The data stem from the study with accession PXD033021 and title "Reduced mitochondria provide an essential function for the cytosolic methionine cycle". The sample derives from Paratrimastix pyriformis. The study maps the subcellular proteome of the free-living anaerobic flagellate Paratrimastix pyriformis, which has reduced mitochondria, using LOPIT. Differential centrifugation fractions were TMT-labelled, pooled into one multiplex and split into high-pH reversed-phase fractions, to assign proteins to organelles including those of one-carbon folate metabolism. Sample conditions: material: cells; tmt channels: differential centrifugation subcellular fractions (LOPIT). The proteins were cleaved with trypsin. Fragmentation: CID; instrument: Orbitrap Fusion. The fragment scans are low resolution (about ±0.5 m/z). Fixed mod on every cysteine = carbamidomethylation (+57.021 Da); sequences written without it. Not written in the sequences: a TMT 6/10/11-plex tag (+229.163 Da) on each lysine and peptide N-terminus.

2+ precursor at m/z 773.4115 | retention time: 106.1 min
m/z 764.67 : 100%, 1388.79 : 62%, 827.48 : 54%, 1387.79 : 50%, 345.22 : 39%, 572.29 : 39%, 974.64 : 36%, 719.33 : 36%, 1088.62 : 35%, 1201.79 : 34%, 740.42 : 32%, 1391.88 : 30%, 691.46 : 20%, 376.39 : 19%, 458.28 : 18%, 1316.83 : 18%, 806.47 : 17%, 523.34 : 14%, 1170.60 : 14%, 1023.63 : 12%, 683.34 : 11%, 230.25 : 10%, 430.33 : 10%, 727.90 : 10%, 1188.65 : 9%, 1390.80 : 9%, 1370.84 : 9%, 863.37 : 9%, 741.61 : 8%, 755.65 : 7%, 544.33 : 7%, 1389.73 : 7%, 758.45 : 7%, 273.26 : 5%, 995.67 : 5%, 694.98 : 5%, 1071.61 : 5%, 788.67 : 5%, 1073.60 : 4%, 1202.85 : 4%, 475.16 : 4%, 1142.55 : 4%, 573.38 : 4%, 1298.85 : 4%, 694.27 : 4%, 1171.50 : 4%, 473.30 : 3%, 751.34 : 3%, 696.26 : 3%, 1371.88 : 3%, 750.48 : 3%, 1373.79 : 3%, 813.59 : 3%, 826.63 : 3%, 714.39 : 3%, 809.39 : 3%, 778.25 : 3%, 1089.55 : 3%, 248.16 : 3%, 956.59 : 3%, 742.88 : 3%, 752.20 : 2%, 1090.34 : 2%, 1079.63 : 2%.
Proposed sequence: DLNFSGCFK
Match probability: 99%
Other possibilities: nothing close
PTMs: only the fixed ones
Formula: C64[13C]8H110N14[15N]2O19S
Error: +1.4 ppm
Share of listed intensity explained: 66%
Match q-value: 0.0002
Species: Paratrimastix pyriformis
Measured neutral mass: 1544.808 Da
Fragment matches: 345.22 [b(1)], 376.39 [y(1)], 430.33 [a(2)], 458.28 [b(2)], 523.34 [y(2)], 544.33 [a(3)], 572.29 [b(3)], 573.38 [b(3) 13C], 683.34 [y(3)], 691.46 [a(4)], 719.33 [b(4)], 740.42 [y(4)], 741.61 [y(4) 13C], 764.67 [parent-H2O²⁺], 806.47 [b(5)], 809.39 [y(5)-H2O], 827.48 [y(5)], 863.37 [b(6)], 956.59 [y(6)-H2O], 974.64 [y(6)], 1023.63 [b(7)], 1071.61 [y(7)-NH3], 1088.62 [y(7)], 1089.55 [y(7) 13C], 1142.55 [a(8)], 1170.60 [b(8)], 1171.50 [b(8) 13C], 1201.79 [y(8)], 1202.85 [y(8) 13C]